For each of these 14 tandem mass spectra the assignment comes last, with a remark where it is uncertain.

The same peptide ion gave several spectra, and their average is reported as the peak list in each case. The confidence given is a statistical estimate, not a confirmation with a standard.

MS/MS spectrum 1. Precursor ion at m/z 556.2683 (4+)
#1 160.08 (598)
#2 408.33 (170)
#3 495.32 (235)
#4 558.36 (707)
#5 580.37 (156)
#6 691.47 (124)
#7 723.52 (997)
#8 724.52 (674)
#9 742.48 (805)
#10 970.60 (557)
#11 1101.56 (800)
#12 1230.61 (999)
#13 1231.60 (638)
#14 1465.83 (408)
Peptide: ANLMTGAVPHEMLDLADHMR
Match confidence: probable
Lower-ranked matches: none in contention
Labelled peaks: y4 (558.36) | y6 (742.48) | y8 (970.60) | y9 (1101.56) | y10 (1230.61) | y10 13C (1231.60)

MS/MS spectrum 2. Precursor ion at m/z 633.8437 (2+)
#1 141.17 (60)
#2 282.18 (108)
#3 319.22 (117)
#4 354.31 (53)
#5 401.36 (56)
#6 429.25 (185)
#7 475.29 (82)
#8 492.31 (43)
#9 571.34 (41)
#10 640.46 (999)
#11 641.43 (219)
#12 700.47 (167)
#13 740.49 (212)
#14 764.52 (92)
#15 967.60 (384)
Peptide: EGIEVVHLASGR
Match confidence: probable
Lower-ranked matches: none in contention
Labelled peaks: b3-18 (282.18) | y3 (319.22) | a4 (401.36) | b4 (429.25) | y6 (640.46) | y6 13C (641.43) | b7 (764.52) | y9 (967.60)

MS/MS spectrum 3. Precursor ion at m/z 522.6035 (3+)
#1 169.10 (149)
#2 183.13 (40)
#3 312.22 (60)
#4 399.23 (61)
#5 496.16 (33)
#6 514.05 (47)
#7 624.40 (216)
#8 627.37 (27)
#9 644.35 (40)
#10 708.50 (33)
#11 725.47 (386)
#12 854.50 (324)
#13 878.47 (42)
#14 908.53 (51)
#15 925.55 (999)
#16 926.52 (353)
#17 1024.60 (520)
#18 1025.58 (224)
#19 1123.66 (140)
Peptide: DVDIVVAETGWPHK
Match confidence: probable
Lower-ranked matches: none in contention
Labelled peaks: b3-18 (312.22) | y5 (624.40) | y6-17 (708.50) | y6 (725.47) | y7 (854.50) | y8-17 (908.53) | y8 (925.55) | y8 13C (926.52) | y9 (1024.60) | y9 13C (1025.58) | y10 (1123.66)

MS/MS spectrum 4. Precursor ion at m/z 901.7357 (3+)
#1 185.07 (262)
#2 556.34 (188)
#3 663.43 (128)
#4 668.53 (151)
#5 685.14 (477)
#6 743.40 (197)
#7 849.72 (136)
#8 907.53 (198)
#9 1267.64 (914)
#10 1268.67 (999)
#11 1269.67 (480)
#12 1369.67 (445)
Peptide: DPGGEVGMYVC(+57.02)GITPYDDSHIGHAR
Match confidence: uncertain
Lower-ranked matches: none in contention
Labelled peaks: a2 (185.07) | b13(2+) (668.53) | y12(2+) (685.14) | b8 (743.40) | y15(2+) (849.72) | y11 (1267.64)

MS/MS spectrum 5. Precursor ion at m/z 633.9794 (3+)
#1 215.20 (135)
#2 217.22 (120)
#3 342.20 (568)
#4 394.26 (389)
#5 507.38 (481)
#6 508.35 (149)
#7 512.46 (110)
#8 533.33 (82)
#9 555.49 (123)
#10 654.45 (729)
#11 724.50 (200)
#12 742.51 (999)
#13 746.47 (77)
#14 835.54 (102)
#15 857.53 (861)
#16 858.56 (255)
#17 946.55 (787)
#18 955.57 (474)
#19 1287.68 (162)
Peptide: AGHQLFYEPDELVPER
Match confidence: probable
Lower-ranked matches: none in contention
Labelled peaks: b4 (394.26) | b5 (507.38) | b5 13C (508.35) | y9-18(2+) (533.33) | b6 (654.45) | y6-18 (724.50) | y6 (742.51) | y7 (857.53) | y7 13C (858.56) | b8 (946.55) | b11 (1287.68)

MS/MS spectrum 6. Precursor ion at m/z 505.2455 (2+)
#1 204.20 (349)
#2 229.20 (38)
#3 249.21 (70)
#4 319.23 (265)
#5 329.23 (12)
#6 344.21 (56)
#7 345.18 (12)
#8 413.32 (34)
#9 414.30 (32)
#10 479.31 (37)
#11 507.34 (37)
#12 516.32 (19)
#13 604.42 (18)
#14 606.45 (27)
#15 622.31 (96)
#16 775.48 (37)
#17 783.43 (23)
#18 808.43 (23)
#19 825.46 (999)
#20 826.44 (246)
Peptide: ALYDDLDGK
Match confidence: probable
Lower-ranked matches: none in contention
Labelled peaks: y2 (204.20) | y3 (319.23) | y7(2+) (413.32) | y7-17 (808.43) | y7 (825.46) | y7 13C (826.44)

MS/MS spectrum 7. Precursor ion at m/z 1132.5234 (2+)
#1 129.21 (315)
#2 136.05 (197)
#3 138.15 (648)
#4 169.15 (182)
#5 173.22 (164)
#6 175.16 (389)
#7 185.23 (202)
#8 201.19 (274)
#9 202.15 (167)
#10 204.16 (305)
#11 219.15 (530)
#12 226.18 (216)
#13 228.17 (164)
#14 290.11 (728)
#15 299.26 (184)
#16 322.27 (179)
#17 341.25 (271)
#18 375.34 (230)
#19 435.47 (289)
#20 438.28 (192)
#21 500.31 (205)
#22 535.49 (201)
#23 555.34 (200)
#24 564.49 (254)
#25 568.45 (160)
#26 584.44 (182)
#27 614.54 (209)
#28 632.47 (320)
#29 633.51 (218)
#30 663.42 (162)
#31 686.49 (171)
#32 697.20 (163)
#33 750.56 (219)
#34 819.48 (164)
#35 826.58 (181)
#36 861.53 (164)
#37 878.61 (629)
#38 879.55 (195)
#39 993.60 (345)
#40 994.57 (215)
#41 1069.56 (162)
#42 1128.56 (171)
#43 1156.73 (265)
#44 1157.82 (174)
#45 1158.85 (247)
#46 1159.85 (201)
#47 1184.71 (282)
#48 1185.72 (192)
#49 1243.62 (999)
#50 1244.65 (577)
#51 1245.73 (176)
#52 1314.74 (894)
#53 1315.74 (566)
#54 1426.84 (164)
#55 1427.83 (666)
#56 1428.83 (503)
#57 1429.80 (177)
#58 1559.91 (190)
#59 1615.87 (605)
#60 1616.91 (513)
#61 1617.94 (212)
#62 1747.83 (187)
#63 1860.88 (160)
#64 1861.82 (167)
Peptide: AM(+15.99)ALNMGMLASYDQ(+0.98)SVELFR
Match confidence: uncertain
Lower-ranked matches: AM(+15.99)ALN(+0.98)MGMLASYDQSVELFR [uncertain]
These differ only in where the modification sits.
Labelled peaks, taking the likeliest candidate: immonium Y (136.05) | y1 (175.16) | b2-18 (201.19) | b2 (219.15) | b3 (290.11) | y2 (322.27) | a4 (375.34) | y3 (435.47) | b5-17 (500.31) | y4 (564.49) | y5 (663.42) | y6 (750.56) | b8-17 (819.48) | y7-18 (861.53) | y7 (879.55) | y8 (994.57) | y10 (1244.65) | y10 13C (1245.73) | y11 (1315.74) | y12 (1428.83) | y12 13C (1429.80) | y13 (1559.91) | y14 (1616.91) | y14 13C (1617.94) | y15 (1747.83)

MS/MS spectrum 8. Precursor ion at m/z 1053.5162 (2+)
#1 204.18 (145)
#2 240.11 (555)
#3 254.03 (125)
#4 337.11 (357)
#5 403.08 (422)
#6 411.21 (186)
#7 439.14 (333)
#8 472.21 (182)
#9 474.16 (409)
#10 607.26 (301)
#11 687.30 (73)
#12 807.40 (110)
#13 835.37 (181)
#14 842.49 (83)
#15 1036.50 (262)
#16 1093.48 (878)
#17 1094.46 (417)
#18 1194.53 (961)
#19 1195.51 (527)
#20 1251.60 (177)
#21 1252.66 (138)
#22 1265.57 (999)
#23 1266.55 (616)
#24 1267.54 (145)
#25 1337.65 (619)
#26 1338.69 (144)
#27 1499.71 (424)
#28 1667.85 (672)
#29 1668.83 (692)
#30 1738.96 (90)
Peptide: AQAPAPAYAATGTAGEAVGEFR
Match confidence: probable
Lower-ranked matches: none in contention
Labelled peaks: b3-17 (254.03) | a5 (411.21) | b5 (439.14) | y5 or b7 (607.26) | y7 (807.40) | y10 (1036.50) | y11 (1093.48) | y11 13C (1094.46) | y12 (1194.53) | y12 13C (1195.51) | y13 (1265.57) | y13 13C (1266.55) | y15 (1499.71) | y17 (1667.85) | y17 13C (1668.83) | y18 (1738.96)

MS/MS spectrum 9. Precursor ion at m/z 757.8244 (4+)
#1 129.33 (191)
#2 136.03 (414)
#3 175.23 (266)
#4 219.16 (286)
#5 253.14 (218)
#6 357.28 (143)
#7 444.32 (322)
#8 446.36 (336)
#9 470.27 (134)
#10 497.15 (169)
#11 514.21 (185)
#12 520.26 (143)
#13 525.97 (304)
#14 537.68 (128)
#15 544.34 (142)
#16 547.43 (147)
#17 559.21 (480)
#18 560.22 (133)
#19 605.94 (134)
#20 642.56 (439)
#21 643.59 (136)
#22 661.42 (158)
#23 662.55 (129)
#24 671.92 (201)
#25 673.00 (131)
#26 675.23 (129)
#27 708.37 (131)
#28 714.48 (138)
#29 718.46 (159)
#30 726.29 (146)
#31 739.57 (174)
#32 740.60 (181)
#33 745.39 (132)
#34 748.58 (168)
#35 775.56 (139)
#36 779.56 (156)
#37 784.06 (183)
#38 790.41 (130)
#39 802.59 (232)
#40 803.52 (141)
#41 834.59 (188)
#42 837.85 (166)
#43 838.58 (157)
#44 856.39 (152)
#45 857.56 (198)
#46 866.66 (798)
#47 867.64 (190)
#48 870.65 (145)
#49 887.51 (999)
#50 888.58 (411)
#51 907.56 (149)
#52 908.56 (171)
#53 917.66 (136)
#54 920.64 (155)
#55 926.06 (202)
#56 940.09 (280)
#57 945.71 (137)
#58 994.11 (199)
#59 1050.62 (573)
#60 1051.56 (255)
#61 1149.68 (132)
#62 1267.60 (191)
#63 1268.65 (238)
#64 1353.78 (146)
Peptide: DHASQHVSDSMM(+15.99)M(+15.99)N(+0.98)AGFVYPENTPTTK
Match confidence: favoured
Lower-ranked matches: DHASQ(+0.98)HVSDSM(+15.99)MM(+15.99)NAGFVYPENTPTTK [outside chance]; DHASQ(+0.98)HVSDSMM(+15.99)M(+15.99)NAGFVYPENTPTTK [outside chance]; DHASQ(+0.98)HVSDSM(+15.99)M(+15.99)MNAGFVYPENTPTTK [outside chance]
These differ only in where the modification sits.
Labelled peaks, taking the likeliest candidate: immonium Y (136.03) | y3(2+) (175.23) | b2 (253.14) | y8(2+) (444.32) | y4 (446.36) | y9(2+) (525.97) | y5 (547.43) | b15(3+) (559.21) | y6 (661.42) | b12(2+) (671.92) | b13(2+) (745.39) | b7 (775.56) | y7 (790.41) | b15(2+) (838.58) | b16(2+) (866.66) | y8 (887.51) | y8 13C (888.58) | y16(2+) (917.66) | y9 (1050.62) | y9 13C (1051.56) | y10 (1149.68) | y12 (1353.78)

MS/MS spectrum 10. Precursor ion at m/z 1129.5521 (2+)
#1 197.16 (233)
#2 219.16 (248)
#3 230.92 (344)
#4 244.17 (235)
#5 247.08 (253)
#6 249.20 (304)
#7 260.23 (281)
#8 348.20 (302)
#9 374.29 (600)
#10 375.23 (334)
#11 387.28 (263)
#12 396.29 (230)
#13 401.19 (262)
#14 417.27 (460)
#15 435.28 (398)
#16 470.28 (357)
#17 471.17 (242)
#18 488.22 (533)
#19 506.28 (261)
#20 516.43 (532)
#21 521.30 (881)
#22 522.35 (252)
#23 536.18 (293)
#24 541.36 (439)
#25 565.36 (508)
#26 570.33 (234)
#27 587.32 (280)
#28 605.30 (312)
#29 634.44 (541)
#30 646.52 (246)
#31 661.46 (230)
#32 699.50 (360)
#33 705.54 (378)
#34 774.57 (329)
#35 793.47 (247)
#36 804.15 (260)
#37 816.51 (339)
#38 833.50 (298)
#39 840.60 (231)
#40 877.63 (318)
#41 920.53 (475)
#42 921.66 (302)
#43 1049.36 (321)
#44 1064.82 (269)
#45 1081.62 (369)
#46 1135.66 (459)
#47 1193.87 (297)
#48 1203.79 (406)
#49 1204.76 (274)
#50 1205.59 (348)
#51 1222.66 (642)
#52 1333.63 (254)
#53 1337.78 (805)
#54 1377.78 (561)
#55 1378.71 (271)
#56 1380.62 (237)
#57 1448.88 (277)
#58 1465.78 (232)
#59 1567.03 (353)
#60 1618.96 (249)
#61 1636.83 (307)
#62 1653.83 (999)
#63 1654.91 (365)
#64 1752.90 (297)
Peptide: ASVTM(+15.99)VSTQDSSQSQALFNIK
Match confidence: secure
Lower-ranked matches: none in contention
Labelled peaks: y2 (260.23) | y3 (374.29) | b5-18 (488.22) | b5 (506.28) | y4 (521.30) | y4 13C (522.35) | b6-18 (587.32) | b6 (605.30) | y5 (634.44) | y6 (705.54) | b8 (793.47) | y7-17 (816.51) | y7 (833.50) | y8 (920.53) | y8 13C (921.66) | y10 (1135.66) | y11 (1222.66) | y12 (1337.78) | y13 (1465.78) | y15 (1653.83) | y15 13C (1654.91) | y16 (1752.90)

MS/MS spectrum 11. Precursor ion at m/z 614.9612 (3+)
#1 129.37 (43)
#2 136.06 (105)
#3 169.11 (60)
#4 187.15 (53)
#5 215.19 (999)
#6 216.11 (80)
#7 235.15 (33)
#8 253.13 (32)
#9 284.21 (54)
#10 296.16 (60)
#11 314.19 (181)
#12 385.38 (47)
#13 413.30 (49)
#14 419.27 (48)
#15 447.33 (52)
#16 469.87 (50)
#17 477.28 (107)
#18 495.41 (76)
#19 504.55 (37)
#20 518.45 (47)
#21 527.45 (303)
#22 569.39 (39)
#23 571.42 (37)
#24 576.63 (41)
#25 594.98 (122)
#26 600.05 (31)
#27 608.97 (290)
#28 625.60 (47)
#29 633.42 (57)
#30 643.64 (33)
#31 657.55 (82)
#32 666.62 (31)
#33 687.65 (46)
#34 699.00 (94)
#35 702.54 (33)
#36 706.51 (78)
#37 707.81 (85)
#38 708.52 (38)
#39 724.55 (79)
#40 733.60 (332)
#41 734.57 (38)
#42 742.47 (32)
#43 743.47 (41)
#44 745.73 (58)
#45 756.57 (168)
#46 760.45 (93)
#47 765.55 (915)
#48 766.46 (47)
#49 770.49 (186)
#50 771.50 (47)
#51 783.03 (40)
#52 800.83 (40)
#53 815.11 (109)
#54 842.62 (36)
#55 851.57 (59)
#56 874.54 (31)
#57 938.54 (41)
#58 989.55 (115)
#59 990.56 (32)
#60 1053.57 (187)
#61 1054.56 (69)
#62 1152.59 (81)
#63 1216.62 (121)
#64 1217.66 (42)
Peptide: DTIM(+15.99)RHPADYPTDVPV
Match confidence: secure
Lower-ranked matches: none in contention
Labelled peaks: immonium Y (136.06) | y2 (215.19) | y3 (314.19) | b8(2+) (469.87) | b4 (477.28) | b9(2+) (527.45) | b10(2+) (608.97) | b5 (633.42) | b11(2+) (657.55) | b12-18(2+) (699.00) | b12(2+) (707.81) | a6 (742.47) | b13-18(2+) (756.57) | b13(2+) (765.55) | b6 (770.49) | b6 13C (771.50) | b14(2+) (815.11) | b8 (938.54) | b9 (1053.57) | b9 13C (1054.56) | b10 (1216.62) | b10 13C (1217.66)

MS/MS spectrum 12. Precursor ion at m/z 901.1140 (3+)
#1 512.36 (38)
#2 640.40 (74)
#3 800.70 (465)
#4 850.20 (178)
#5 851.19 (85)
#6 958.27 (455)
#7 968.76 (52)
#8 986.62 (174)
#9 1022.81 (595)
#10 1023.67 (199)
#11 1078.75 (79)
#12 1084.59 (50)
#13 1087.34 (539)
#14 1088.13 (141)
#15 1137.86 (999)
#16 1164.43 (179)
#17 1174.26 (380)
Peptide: AGEVATEEESVAGEAVADAVSAVIDRR
Match confidence: probable
Lower-ranked matches: none in contention
Labelled peaks: y16(2+) (800.70) | y17(2+) (850.20) | y19(2+) (958.27) | y9-18 (968.76) | y9 (986.62) | y20(2+) or b22(2+) (1022.81) | y21(2+) (1087.34) | y22(2+) (1137.86) | y23-18(2+) or y23-17(2+) (1164.43)

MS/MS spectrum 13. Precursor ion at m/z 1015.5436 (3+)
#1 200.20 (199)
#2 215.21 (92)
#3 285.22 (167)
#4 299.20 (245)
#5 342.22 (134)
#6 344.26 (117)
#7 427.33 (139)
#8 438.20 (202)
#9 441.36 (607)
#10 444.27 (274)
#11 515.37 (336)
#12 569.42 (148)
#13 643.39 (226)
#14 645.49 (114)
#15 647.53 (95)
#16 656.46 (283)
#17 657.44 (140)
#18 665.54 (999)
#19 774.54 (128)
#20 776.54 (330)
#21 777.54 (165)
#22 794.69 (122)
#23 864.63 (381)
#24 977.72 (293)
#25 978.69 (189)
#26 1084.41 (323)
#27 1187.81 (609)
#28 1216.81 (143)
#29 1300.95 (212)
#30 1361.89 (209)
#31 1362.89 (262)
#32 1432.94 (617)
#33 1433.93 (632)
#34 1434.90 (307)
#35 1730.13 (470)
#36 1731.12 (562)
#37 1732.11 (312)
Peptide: AFGVANITSPNENPSIAQQQLAQPKPPVK
Match confidence: probable
Lower-ranked matches: none in contention
Labelled peaks: a7 (645.49) | y6-18 (647.53) | b7-17 (656.46) | b7-17 13C (657.44) | y6 (665.54) | b8 (774.54) | y7-17 (776.54) | y7-17 13C (777.54) | y8 (864.63) | y9 (977.72) | y9 13C (978.69) | y11-17 (1216.81) | y12 (1361.89) | y13 (1432.94) | y13 13C (1433.93) | y16 (1730.13) | y16 13C (1731.12)

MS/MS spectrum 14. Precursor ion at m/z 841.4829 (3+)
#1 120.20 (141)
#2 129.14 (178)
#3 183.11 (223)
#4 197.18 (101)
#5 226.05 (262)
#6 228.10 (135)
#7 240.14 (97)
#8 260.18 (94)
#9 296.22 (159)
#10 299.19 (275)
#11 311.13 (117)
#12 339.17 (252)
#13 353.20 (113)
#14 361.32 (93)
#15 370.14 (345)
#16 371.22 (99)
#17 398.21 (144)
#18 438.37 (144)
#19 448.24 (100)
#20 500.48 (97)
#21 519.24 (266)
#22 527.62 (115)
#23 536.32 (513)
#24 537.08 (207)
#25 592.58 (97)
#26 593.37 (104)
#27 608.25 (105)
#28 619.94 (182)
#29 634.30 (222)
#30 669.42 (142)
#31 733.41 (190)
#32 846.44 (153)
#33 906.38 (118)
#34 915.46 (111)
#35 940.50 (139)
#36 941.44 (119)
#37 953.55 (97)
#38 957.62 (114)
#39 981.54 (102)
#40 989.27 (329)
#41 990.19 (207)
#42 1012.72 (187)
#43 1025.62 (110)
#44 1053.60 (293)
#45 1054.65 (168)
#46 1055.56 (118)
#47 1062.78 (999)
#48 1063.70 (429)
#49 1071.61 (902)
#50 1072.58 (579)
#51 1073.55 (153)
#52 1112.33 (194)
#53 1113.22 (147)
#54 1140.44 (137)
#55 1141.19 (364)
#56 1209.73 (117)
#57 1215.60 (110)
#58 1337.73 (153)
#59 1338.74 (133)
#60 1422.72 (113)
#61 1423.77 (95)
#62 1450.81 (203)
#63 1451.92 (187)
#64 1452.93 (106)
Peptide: AGLGVFANLRPAAVLPQ(+0.98)LVDASTLK
Match confidence: probable
Lower-ranked matches: AGLGVFAN(+0.98)LRPAAVLPQLVDASTLK [outside chance]
These differ only in where the modification sits.
Labelled peaks, taking the likeliest candidate: immonium F (120.20) | b2 or y1-18 (129.14) | y2 (260.18) | b4 (299.19) | y3 (361.32) | b5 (398.21) | y4 (448.24) | b10(2+) (500.48) | y5 (519.24) | y11(2+) (593.37) | b13(2+) (619.94) | y6 (634.30) | b14(2+) or y13-18(2+) (669.42) | y7 (733.41) | y8 (846.44) | y9-18 (957.62) | b10-18 (981.54) | y19(2+) (989.27) | y20(2+) (1062.78) | y10 (1072.58) | y10 13C (1073.55) | y22(2+) (1141.19) | b14 (1337.73) | b14 13C (1338.74) | b15 (1450.81) | b15 13C (1451.92)

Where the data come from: The sample material stems from Zea mays. Fragmented using HCD. Fragments were measured at unit resolution, so match them within 0.5 m/z.